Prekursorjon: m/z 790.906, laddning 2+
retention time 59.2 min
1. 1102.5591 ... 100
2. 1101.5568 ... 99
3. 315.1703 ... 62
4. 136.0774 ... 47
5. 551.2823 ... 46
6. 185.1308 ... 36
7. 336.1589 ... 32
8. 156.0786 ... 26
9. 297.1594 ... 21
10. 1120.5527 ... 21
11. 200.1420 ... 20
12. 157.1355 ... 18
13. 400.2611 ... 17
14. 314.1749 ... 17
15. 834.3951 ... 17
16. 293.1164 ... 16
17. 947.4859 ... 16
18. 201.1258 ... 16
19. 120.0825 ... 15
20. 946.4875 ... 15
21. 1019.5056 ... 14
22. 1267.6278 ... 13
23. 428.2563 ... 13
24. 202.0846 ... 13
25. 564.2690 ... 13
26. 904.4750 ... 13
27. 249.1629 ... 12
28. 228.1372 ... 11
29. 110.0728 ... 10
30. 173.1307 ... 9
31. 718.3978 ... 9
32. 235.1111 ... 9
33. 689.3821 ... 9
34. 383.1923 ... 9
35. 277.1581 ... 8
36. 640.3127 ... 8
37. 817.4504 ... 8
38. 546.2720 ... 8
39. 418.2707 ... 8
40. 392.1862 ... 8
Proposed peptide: IAEFTDWNWSALK
Assignment confidence: 0.99
PTMs: none | Share of listed intensity explained: 21% | Bonds covered: 7 of 12 | Measured neutral mass: 1579.797 Da | Peptide ends: one end was not made by the enzyme | Stretches of unproven order: I1-A2, N8-W9, S10-K13
Matched peaks: {"immonium F": 120.0825, "a2": 157.1355, "b2": 185.1308, "b3": 314.1749, "y4-H2O": 400.2611, "y4": 418.2707, "y6": 718.3978, "y7": 904.4750, "y8": 1019.5056, "y9": 1120.5527, "y10": 1267.6278}

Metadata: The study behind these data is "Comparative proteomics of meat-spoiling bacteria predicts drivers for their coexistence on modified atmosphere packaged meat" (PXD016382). The sample: material: bacterial cells; medium: meat simulation medium; time: exponential growth phase. Proteins were subjected to digestion with trypsin. Instrument = Q Exactive HF-X; fragmentation = HCD.